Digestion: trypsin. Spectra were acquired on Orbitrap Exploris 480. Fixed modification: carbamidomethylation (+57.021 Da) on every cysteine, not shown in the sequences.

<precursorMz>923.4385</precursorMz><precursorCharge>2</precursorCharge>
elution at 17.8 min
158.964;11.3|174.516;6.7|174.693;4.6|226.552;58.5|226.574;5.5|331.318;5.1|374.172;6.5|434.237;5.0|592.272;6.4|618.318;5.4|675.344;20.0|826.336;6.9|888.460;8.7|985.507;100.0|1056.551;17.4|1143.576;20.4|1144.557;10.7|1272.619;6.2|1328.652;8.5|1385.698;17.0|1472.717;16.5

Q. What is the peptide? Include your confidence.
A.
1) SSQASGGQSAPGGVGPSSATR (prob. 99%)

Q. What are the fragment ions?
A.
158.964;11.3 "?"|174.516;6.7 "?"|174.693;4.6 "?"|226.552;58.5 "?"|226.574;5.5 "?"|331.318;5.1 "?"|374.172;6.5 "b4+"|434.237;5.0 "y4+"|592.272;6.4 "?"|618.318;5.4 "y6+"|675.344;20.0 "y7+"|826.336;6.9 "?"|888.460;8.7 "y10+"|985.507;100.0 "y11+"|1056.551;17.4 "y12+"|1143.576;20.4 "y13+"|1144.557;10.7 "?"|1272.619;6.2 "?"|1328.652;8.5 "y15+"|1385.698;17.0 "y16+"|1472.717;16.5 "y17+"

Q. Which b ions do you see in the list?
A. b4.

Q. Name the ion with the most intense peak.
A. That's y11+ at m/z 985.507, in other words the last 11 residues (PGGVGPSSATR), charge 1+.

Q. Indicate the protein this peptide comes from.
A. D-lactate dehydrogenase (cytochrome) (FOMPIDRAFT_129619, S8FJL4, Fomitopsis schrenkii), residues 20 to 40.

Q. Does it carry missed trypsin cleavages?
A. No missed cleavages.